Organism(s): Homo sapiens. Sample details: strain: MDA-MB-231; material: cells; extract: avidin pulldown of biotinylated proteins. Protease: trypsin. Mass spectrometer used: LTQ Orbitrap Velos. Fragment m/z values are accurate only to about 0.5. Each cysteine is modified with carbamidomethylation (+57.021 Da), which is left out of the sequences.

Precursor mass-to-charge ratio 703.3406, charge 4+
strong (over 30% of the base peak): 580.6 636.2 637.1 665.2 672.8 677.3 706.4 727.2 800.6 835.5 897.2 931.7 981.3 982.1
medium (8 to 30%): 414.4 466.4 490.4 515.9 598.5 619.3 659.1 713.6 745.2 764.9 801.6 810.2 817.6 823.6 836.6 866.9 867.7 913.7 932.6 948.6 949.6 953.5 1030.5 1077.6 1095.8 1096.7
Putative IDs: no confident match